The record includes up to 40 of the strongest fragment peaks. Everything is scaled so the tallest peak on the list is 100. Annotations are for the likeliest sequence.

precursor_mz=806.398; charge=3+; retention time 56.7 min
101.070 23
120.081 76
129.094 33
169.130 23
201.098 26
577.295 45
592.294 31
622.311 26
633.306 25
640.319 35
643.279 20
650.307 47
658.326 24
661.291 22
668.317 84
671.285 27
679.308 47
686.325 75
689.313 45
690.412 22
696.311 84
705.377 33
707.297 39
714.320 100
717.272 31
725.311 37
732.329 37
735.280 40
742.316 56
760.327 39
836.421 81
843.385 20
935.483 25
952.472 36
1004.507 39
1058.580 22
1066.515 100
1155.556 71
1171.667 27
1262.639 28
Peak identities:
- imm Q, 101.070
- imm F, 120.081
- y5, 577.295
- b6, 633.306
- y15^2+, 836.421
- y8, 952.472
- y9, 1066.515
- b11, 1155.556
- y11, 1262.639
Sequences that fit:
  FAD[-18.0106]GFLIHSGQPVNDFIETATR (very low)

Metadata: Digestion protease: trypsin.